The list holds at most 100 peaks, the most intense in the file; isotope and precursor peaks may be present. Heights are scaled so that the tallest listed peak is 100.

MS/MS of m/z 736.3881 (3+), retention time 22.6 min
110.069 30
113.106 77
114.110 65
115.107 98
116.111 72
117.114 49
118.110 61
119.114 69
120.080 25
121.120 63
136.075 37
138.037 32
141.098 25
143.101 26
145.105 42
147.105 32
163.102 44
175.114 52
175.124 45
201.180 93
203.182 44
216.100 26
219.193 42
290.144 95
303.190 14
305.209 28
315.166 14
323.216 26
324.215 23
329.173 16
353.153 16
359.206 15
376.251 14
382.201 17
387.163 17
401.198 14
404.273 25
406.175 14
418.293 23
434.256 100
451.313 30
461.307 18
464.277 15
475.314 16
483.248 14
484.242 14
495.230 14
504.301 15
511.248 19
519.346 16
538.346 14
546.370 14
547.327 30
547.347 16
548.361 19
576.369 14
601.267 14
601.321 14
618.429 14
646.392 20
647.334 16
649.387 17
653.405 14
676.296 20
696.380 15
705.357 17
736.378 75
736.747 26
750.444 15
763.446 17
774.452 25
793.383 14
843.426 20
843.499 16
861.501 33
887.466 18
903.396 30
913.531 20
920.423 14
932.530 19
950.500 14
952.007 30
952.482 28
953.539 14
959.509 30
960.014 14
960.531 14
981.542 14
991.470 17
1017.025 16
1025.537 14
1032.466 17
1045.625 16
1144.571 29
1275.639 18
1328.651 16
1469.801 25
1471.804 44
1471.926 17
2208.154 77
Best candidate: [iTRAQ8plex]-ELVQSALLESNTGRDDR
ID confidence: near certain, 99%
Calculated monoisotopic mass: 2206.1496 Da; Precursor mass error: -3.2 ppm; Share of listed intensity explained: 40%; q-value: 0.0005; Measured neutral mass: 2206.142 Da
Identified fragments: {"113.106": "reporter", "114.110": "reporter", "115.107": "reporter", "116.111": "reporter", "117.114": "reporter", "118.110": "reporter", "119.114": "reporter", "121.120": "reporter", "290.144": "y(2)", "315.166": "int VQS", "387.163": "y(3)-H2O", "434.256": "b(1)", "519.346": "a(2)", "547.347": "b(2)", "601.267": "y(5)-NH3", "774.452": "b(4)", "843.499": "b(5)-H2O", "861.501": "b(5)", "887.466": "y(16)++", "903.396": "y(8)-NH3", "920.423": "y(8)", "932.530": "b(6)", "950.500": "b(15)-H2O++", "959.509": "b(15)++", "960.014": "b(15)++ 13C", "1017.025": "b(16)++", "1045.625": "b(7)", "1275.639": "y(11)", "1328.651": "y(12)-H2O", "1471.804": "b(11)-NH3"}

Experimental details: Origin (species): Arachis hypogaea. Experimental condition: run type: fraction series; material: shell; extract: high-pH reversed-phase peptide fraction; itraq channels: mixed treatment conditions. Proteolytic enzyme: trypsin. Spectra from TripleTOF 5600.